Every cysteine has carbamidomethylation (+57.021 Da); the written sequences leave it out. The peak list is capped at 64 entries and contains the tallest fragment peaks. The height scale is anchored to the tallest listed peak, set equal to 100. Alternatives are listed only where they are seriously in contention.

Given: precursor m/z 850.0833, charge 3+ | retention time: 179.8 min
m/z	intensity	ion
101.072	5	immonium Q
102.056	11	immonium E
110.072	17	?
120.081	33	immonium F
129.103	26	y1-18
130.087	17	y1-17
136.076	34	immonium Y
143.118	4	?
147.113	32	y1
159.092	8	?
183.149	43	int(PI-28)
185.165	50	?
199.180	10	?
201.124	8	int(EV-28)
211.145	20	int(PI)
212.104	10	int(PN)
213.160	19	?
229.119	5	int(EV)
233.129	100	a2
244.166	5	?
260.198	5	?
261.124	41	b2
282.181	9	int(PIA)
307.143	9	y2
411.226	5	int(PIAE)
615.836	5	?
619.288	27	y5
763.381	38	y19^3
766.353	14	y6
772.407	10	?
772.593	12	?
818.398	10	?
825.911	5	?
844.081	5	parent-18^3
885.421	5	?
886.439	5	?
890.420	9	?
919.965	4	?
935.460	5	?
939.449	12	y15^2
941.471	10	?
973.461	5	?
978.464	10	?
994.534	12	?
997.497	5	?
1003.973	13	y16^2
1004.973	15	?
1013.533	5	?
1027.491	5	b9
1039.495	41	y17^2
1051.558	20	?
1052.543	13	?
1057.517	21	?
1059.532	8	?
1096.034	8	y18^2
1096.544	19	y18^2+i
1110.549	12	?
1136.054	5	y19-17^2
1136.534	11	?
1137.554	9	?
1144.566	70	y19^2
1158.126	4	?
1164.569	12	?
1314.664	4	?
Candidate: PYPIAEVEQLDRLEEFPNTCK
Confidence: 0.99
Competing matches: none
Modifications: only the fixed ones; Elemental formula: C113H174N28O37S; Share of listed intensity explained: 65%; Protein match: Lon protease homolog 2, peroxisomal (LONP2, Q86WA8); Order not fixed by the main ion series: P1-Y2, V7-Q9, L10-E15, P17-T19

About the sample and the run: Biological source: Homo sapiens. Protease for the digest: trypsin. Method used for fragmentation: HCD.